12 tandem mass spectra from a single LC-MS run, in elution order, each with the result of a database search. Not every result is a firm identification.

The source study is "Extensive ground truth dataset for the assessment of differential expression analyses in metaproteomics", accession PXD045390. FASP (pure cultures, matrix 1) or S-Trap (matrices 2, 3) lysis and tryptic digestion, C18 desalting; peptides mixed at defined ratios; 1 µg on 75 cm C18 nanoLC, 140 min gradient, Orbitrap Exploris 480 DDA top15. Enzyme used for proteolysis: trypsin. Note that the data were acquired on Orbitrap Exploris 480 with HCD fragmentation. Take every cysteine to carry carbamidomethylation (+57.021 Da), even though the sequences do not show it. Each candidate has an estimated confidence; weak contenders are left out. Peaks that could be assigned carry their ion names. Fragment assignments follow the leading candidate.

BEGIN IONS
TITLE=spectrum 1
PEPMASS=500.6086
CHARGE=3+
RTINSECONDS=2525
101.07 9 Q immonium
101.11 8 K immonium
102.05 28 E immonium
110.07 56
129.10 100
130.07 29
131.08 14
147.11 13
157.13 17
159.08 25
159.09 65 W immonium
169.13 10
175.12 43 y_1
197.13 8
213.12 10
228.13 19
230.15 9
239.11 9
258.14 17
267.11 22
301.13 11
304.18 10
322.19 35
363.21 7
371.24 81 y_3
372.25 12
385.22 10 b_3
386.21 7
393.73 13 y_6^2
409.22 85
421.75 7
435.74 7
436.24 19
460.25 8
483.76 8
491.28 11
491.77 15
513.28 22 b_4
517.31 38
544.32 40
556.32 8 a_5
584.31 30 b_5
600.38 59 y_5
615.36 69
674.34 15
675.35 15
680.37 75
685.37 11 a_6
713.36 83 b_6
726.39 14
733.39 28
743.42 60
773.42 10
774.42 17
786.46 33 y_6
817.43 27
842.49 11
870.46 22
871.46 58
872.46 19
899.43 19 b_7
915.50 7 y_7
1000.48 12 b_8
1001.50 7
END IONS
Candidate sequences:
1. RVEQAEWTKPVR with an M+1 precursor	near certain, 99%

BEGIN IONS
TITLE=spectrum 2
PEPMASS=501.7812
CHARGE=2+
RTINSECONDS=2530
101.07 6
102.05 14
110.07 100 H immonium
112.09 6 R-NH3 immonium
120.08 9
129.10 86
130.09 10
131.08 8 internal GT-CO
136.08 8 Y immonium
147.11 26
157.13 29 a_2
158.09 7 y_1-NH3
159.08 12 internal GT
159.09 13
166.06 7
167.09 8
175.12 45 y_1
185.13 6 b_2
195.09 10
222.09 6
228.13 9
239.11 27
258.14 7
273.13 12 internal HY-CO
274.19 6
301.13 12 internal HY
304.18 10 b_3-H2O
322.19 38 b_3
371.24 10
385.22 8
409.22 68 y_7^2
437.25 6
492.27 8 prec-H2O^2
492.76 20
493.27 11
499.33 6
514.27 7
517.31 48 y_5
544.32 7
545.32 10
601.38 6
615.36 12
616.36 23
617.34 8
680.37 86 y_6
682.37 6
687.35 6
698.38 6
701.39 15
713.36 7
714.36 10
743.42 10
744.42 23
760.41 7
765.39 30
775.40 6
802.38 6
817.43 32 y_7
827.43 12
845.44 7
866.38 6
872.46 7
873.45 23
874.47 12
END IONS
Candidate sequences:
1. AIHYGTIAR with an M+1 precursor	very likely, 95%

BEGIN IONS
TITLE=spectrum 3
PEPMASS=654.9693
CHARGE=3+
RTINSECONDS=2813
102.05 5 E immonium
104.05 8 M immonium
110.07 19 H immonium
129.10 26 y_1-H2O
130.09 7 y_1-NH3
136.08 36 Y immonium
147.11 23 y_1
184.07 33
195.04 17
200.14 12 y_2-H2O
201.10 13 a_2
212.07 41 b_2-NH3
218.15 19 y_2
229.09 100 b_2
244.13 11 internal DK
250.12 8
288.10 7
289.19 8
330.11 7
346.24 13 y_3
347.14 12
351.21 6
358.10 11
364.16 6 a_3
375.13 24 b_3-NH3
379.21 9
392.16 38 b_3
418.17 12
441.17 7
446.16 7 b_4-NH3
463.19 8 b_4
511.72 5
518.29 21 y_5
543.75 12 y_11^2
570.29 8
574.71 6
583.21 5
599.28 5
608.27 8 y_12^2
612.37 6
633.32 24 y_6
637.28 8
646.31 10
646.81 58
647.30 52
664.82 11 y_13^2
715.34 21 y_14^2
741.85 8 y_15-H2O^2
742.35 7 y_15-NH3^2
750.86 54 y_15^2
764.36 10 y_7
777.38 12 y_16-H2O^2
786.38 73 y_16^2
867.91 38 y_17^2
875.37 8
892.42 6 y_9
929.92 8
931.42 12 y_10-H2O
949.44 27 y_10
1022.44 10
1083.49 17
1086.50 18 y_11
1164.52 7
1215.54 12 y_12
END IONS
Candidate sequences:
1. NNYAATIEHGGAMN[Deamidated]GDKAK	near certain, 99%

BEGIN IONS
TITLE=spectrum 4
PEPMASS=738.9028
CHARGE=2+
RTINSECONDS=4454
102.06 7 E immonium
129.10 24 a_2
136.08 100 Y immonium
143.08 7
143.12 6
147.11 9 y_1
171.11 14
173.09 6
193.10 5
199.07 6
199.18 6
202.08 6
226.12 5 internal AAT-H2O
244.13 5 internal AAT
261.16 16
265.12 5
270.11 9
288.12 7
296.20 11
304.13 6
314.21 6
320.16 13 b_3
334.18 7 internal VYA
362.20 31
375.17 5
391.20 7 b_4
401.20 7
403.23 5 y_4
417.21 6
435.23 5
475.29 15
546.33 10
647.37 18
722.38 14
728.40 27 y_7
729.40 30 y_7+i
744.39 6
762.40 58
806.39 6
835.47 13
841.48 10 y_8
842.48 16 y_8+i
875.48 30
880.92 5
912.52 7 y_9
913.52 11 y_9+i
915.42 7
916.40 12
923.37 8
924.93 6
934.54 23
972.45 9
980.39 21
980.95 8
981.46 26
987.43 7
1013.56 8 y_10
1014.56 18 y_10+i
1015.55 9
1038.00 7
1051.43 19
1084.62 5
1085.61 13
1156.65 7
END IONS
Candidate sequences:
1. GVYAATALPVEGAQK with an M+2 precursor	near certain, 98%

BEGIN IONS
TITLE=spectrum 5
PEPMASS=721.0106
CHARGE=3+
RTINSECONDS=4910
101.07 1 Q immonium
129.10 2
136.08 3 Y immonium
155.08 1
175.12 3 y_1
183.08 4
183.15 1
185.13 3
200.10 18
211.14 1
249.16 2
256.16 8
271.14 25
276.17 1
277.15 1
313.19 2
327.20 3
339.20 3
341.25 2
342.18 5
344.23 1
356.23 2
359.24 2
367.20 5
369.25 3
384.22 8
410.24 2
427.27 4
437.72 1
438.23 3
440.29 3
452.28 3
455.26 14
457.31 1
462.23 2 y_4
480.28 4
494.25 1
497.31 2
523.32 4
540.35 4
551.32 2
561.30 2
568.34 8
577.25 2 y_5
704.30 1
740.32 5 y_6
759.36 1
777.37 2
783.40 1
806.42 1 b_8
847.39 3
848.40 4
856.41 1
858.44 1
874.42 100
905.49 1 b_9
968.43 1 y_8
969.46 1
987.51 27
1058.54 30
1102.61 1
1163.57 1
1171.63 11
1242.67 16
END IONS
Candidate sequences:
1. GEGIQHIAVGTEDIYDATDR with an M+1 precursor	very likely, 90%

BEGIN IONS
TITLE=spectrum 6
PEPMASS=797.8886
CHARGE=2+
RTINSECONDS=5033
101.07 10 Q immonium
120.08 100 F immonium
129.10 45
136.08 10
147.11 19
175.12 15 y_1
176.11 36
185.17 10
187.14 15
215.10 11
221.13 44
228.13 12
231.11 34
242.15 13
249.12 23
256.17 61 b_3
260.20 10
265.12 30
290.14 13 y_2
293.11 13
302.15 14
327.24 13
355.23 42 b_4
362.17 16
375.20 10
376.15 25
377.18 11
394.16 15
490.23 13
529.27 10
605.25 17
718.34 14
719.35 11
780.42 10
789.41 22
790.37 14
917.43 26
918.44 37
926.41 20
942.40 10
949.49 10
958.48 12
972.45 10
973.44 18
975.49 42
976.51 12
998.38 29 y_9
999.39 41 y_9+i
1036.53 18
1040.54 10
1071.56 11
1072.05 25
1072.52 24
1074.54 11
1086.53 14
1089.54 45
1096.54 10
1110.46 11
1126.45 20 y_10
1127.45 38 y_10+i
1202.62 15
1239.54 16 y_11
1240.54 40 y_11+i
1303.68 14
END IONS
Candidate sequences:
1. AALVIQGGCFTADDR with an M+1 precursor	likely, 75%
2. other	long shot, 25%

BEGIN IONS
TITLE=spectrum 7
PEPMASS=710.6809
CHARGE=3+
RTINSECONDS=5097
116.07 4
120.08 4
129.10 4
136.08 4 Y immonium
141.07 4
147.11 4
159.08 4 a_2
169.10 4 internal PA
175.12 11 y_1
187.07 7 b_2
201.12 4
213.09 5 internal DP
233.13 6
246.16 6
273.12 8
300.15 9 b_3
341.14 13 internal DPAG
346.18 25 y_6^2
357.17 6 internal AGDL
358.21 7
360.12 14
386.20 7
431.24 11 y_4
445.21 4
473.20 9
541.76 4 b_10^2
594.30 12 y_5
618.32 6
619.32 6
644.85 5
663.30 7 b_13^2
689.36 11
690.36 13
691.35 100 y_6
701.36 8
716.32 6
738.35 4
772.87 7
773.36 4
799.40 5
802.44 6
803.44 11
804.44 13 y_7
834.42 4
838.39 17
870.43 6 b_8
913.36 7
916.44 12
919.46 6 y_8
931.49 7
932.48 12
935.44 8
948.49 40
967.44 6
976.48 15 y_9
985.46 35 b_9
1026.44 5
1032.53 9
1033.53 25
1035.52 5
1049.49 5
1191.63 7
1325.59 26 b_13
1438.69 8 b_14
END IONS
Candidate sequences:
1. ADLIDRADDPAGDLPYGAQR with an M+1 precursor	near certain, 99%

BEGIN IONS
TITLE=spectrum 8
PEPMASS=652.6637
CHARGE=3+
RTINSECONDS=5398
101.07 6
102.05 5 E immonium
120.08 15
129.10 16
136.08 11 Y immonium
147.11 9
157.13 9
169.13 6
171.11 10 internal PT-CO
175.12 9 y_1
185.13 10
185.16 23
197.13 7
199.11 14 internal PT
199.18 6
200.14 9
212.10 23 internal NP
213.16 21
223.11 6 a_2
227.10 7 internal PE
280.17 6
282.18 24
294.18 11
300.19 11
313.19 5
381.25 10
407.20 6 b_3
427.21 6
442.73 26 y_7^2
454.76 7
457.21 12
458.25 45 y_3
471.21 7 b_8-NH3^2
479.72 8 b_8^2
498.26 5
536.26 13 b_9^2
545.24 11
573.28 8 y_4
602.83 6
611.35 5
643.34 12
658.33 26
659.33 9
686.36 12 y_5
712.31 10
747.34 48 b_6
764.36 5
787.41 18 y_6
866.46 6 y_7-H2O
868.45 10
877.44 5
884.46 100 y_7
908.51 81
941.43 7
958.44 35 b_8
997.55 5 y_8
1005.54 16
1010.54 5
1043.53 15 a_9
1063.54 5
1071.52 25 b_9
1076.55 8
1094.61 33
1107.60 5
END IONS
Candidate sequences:
1. SYRPENPNLPTLDPWR with an M+1 precursor	near certain, 99%

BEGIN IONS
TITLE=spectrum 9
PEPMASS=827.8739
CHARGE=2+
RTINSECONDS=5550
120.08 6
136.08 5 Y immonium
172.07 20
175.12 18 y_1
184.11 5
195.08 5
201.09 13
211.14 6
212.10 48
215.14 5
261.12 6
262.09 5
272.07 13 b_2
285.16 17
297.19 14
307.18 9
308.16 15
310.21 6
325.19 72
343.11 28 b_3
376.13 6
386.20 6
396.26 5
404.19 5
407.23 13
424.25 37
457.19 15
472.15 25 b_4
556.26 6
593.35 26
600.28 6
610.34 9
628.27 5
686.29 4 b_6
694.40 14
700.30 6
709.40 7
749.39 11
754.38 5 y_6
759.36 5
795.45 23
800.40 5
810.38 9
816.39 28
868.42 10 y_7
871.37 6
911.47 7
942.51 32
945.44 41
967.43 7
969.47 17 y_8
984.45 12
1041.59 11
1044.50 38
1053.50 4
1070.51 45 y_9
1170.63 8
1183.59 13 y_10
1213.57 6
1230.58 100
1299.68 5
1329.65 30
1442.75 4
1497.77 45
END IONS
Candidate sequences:
1. CQ[Ammonia-loss]AEITTNSDYTIR	likely, 75%
2. other	long shot, 25%

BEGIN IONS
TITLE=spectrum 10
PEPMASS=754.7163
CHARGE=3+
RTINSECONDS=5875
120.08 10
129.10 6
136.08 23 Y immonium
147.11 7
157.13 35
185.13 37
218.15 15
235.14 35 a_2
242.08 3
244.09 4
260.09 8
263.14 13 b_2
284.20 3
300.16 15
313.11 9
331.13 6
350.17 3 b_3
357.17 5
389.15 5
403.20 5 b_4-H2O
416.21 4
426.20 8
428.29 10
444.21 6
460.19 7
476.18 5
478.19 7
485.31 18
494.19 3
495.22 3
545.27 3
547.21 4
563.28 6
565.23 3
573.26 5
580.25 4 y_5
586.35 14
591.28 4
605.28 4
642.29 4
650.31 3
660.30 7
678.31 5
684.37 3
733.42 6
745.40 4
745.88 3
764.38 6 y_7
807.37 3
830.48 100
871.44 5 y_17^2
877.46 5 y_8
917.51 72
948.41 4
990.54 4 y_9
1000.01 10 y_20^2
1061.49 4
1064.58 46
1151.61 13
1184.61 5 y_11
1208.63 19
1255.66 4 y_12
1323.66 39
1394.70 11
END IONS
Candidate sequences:
1. YVSAVDSGNLAGHLIAISSACR with an M+1 precursor	very likely, 90%

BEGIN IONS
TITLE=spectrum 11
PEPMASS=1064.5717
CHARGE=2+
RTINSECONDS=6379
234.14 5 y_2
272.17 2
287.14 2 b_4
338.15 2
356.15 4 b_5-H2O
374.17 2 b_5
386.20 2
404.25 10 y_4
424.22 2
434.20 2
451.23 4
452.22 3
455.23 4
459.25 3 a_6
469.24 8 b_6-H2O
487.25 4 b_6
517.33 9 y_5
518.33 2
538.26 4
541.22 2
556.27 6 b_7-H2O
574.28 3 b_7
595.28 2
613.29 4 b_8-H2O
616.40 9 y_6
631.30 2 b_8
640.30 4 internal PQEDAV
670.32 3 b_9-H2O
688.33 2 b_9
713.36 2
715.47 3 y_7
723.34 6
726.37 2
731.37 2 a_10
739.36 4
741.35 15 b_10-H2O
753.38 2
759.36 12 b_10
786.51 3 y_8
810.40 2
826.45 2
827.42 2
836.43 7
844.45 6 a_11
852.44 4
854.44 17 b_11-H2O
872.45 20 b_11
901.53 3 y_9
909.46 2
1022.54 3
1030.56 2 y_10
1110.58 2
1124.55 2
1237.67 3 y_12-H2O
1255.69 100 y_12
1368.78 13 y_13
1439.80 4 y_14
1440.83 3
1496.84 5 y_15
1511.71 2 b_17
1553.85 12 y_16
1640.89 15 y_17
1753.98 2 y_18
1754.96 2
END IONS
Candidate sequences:
1. GAGTSLSGGAIPQEDAVVLGLSK with an M+1 precursor	near certain, 99%

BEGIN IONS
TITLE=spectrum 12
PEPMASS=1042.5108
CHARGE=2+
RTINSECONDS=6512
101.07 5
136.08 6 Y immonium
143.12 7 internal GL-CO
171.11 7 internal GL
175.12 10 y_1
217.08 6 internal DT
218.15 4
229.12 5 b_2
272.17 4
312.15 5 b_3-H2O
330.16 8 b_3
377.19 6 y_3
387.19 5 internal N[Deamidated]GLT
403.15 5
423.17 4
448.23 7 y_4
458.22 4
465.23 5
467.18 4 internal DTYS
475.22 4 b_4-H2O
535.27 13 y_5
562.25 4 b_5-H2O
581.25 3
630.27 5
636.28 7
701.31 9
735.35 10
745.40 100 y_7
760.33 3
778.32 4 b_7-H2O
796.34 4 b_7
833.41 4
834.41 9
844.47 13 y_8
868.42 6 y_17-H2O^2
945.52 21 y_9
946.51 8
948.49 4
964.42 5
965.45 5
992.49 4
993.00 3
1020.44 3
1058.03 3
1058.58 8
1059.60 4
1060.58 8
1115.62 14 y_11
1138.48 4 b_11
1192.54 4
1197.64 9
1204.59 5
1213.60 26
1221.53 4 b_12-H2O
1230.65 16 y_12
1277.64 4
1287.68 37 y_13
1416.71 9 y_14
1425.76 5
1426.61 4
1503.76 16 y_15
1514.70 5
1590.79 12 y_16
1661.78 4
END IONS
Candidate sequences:
1. IDTYSSEGN[Deamidated]GLTVPISAAMR with an M+1 precursor	very likely, 90%